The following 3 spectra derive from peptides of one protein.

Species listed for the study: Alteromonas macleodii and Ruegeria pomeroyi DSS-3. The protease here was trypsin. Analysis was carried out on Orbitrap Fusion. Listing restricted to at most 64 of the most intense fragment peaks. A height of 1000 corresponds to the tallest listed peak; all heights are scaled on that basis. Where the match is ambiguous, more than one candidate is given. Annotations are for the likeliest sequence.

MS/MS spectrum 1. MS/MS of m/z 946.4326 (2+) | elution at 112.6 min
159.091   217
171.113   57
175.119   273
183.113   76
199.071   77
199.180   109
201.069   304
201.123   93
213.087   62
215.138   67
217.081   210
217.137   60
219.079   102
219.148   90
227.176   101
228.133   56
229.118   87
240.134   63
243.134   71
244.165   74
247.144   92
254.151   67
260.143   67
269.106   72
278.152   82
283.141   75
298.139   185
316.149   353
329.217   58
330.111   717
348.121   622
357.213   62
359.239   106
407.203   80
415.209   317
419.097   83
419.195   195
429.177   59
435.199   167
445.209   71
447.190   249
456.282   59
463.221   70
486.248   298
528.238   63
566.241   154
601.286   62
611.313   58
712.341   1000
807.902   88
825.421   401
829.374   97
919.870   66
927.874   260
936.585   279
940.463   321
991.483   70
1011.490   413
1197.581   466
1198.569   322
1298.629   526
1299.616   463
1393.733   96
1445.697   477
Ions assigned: y2 +MK = 278.152 | y3 +H = 415.209 | y4 +A = 486.248 | y6 +PE = 712.341 | y7 +L = 825.421 | y8 +D = 940.463 | y9 +A = 1011.490 | y10 +W = 1197.581 | y11 +T = 1298.629 | y12 +F = 1445.697 | b2 +MS = 219.079 | b3 +E = 348.121 | b4 +V = 447.190 | y2-H2O = 260.143 | b2-H2O = 201.069 | b3-H2O = 330.111 | b4-H2O = 429.177 | a4 = 419.195 | int(SE-H2O) = 199.071 | int(EV-CO) = 201.123 | int(SE) = 217.081 | int(VF-CO) = 219.148 | int(EV) = 229.118 | int(VF) = 247.144 | int(HM) = 269.106 | int(PEA) = 298.139 | int(SEV) = 316.149 | int(FTW) = 435.199 | int(SEVF) = 463.221 | int(PEAHM) = 566.241 | Imm-W = 159.091
ID: MSEVFTWADLPEAHMK, near certain

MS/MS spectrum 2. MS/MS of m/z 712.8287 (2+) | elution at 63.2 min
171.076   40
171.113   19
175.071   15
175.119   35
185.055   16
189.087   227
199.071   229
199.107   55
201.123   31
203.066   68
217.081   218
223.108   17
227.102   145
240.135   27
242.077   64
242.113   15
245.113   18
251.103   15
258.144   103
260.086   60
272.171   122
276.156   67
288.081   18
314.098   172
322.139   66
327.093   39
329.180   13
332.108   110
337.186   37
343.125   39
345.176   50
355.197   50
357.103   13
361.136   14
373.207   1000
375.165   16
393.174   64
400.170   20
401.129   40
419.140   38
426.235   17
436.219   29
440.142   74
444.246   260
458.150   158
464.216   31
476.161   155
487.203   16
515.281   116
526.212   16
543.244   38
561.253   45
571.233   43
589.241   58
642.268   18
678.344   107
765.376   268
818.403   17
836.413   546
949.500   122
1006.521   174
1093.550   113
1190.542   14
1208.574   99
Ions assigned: y2 +EK = 276.156 | y3 +P = 373.207 | y4 +A = 444.246 | y5 +A = 515.281 | y6 +Y = 678.344 | y7 +S = 765.376 | y8 +A = 836.413 | y9 +I = 949.500 | y10 +G = 1006.521 | y11 +S = 1093.550 | y12 +D = 1208.574 | b2 +DT = 217.081 | b3 +D = 332.108 | b4 +S = 419.140 | b5 +G = 476.161 | b6 +I = 589.241 | y2-H2O = 258.144 | y3-H2O = 355.197 | y4-H2O = 426.235 | y8-H2O = 818.403 | b2-H2O = 199.071 | b3-H2O = 314.098 | b4-H2O = 401.129 | b5-H2O = 458.150 | b6-H2O = 571.233 | b7-H2O = 642.268 | a2 = 189.087 | a6 = 561.253 | int(GI) = 171.113 | int(DS-CO) = 175.071 | int(DS-H2O) = 185.055 | int(PE-CO) = 199.107 | int(DS) = 203.066 | int(SY-CO) = 223.108 | int(PE) = 227.102 | int(AAP) = 240.135 | int(DSG-H2O) = 242.077 | int(SY) = 251.103 | int(DSG) = 260.086 | int(ASY) = 322.139 | int(SGIA) = 329.180 | int(TDSG) = 361.136 | int(ASYA) = 393.174
ID: DTDSGIASYAAPEK, near certain

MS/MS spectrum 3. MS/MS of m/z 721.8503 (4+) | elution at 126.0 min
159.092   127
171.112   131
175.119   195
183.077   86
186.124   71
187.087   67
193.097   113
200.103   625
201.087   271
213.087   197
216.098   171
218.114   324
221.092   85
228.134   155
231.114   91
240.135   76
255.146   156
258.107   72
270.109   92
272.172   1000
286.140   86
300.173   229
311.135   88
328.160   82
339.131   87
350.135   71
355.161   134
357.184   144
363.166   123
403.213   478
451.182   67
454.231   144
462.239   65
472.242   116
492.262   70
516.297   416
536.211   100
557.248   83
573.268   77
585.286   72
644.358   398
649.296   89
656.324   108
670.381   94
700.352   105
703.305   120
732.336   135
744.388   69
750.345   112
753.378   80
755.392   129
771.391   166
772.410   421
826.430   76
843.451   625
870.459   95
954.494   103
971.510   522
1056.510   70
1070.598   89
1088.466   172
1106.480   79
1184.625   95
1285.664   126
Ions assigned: y1 +R = 175.119 | y2 +P = 272.172 | y3 +M = 403.213 | y4 +L = 516.297 | y5 +Q = 644.358 | y6 +Q = 772.410 | y7 +A = 843.451 | y8 +Q = 971.510 | y10 +NV = 1184.625 | y11 +T = 1285.664 | b2 +IW = 300.173 | b5 +GYE = 649.296 | b6 +T = 750.345 | b10 = 1106.480 | y2-NH3 = 255.146 | y6-NH3 = 755.392 | y7-NH3 = 826.430 | y8-NH3 = 954.494 | b6-H2O = 732.336 | b10-H2O = 1088.466 | int(GY-CO) = 193.097 | int(AQ) = 200.103 | int(PD) = 213.087 | int(TN) = 216.098 | int(GY) = 221.092 | int(VQ) = 228.134 | int(PDG) = 270.109 | int(QAQ) = 328.160 | int(GYE) = 350.135 | int(FTN) = 363.166 | int(GYET) = 451.182 | int(WGYE) = 536.211 | Imm-W = 159.092
ID: IWGYETPDGSFAQFTNVQAQQLMPR, near certain

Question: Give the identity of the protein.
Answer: Crotonyl-CoA reductase (ccrA, Q5LXF6, Ruegeria pomeroyi).

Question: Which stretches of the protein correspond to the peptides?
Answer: DTDSGIASYAAPEK (4-17), IWGYETPDGSFAQFTNVQAQQLMPR (153-177), MSEVFTWADLPEAHMK (380-395).

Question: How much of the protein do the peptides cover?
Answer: They cover 55 of 428 residues (13%).